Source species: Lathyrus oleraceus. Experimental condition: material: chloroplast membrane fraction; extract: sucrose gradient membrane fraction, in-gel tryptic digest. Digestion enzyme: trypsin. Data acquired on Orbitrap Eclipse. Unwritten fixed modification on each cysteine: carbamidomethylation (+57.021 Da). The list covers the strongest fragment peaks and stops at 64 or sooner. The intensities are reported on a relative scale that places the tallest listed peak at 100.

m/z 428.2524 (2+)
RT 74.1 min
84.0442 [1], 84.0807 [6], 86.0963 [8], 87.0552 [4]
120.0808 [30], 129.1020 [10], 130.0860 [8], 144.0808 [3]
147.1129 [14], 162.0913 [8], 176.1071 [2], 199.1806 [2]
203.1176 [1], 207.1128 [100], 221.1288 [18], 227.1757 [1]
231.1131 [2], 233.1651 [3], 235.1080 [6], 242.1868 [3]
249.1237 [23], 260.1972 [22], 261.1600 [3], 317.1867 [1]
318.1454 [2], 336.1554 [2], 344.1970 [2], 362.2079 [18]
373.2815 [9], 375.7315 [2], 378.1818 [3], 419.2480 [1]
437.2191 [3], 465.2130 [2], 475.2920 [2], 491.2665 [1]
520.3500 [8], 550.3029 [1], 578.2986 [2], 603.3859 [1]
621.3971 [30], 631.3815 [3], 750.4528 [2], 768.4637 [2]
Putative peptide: SFTFILK (99%)
Mods: none
Error: +0.1 ppm
Matched intensity: 92%
Neutral mass: 854.490 Da
Order not fixed by the main ion series: none
What each peak is:
84.0442 [1] [n/a], 84.0807 [6] [Imm-K-NH3], 86.0963 [8] [Imm-L/I], 87.0552 [4] [n/a]
120.0808 [30] [Imm-F], 129.1020 [10] [y1-H2O], 130.0860 [8] [y1-NH3], 144.0808 [3] [n/a]
147.1129 [14] [y1], 162.0913 [8] [n/a], 176.1071 [2] [n/a], 199.1806 [2] [int(IL-CO)]
203.1176 [1] [n/a], 207.1128 [100] [a2], 221.1288 [18] [int(FT-CO)], 227.1757 [1] [int(IL)]
231.1131 [2] [int(FT-H2O)], 233.1651 [3] [int(FI-CO)], 235.1080 [6] [b2], 242.1868 [3] [y2-H2O]
249.1237 [23] [int(FT)], 260.1972 [22] [y2], 261.1600 [3] [int(FI)], 317.1867 [1] [n/a]
318.1454 [2] [b3-H2O], 336.1554 [2] [b3], 344.1970 [2] [int(TFI-H2O)], 362.2079 [18] [int(TFI)]
373.2815 [9] [y3], 375.7315 [2] [y6-H2O^2+], 378.1818 [3] [n/a], 419.2480 [1] [prec-H2O^2+]
437.2191 [3] [n/a], 465.2130 [2] [b4-H2O], 475.2920 [2] [int(TFIL)], 491.2665 [1] [n/a]
520.3500 [8] [y4], 550.3029 [1] [n/a], 578.2986 [2] [b5-H2O], 603.3859 [1] [y5-H2O]
621.3971 [30] [y5], 631.3815 [3] [n/a], 750.4528 [2] [y6-H2O], 768.4637 [2] [y6]